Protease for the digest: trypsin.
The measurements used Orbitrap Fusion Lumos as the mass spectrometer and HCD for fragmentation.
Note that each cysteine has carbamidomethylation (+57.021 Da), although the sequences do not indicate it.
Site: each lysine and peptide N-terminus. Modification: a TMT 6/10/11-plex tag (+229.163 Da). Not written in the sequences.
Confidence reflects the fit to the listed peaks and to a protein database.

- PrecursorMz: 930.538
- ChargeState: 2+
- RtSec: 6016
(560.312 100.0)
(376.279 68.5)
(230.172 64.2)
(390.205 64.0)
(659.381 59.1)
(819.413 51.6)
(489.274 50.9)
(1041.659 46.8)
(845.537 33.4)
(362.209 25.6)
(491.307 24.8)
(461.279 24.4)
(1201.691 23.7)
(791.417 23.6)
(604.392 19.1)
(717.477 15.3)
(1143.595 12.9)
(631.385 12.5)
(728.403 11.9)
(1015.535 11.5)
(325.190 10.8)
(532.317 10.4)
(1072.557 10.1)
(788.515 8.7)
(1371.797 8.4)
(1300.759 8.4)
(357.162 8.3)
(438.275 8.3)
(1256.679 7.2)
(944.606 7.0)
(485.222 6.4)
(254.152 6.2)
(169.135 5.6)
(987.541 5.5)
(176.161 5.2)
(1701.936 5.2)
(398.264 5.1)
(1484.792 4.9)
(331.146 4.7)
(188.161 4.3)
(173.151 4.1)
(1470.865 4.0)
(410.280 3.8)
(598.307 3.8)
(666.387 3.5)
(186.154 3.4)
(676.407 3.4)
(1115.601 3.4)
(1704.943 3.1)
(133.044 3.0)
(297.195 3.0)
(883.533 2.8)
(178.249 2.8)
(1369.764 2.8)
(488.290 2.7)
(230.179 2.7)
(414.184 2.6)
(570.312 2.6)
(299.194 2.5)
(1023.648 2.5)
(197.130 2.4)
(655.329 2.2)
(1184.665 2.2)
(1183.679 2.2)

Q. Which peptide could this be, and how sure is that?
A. CVAVCPVGALIDK
P(correct): 0.99
Also possible: none in contention

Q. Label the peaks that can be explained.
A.
133.044	imm. C(cam)
169.135	internal PV-28
197.130	internal PV
230.172	whole tag
254.152	internal PVG
325.190	internal PVGA
331.146	internal AVC
357.162	internal VCP
362.209	a1
376.279	y1
390.205	b1
414.184	internal CPVG
438.275	internal PVGAL
461.279	a2
489.274	b2
491.307	y2
532.317	a3
560.312	b3
604.392	y3
631.385	a4
659.381	b4
717.477	y4
788.515	y5
791.417	a5
819.413	b5
845.537	y6
944.606	y7
987.541	a7
1015.535	b7
1023.648	y8-18
1041.659	y8
1072.557	b8
1115.601	a9
1143.595	b9
1183.679	y9-18
1184.665	y9-17
1201.691	y9
1256.679	b10
1300.759	y10
1369.764	b11
1371.797	y11
1470.865	y12
1484.792	b12

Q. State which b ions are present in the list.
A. b1, b2, b3, b4, b5, b7, b8, b9, b10, b11 and b12.

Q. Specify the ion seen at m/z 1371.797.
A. The ion observed at m/z 1371.797 is y11. It represents the last 11 residues (AVCPVGALIDK), charge 1+.

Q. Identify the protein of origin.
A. 4Fe-4S ferredoxin, iron-sulphur binding, conserved site (Dhaf_3777, B8FRN3), residues 197 to 209.

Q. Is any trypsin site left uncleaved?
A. No, none.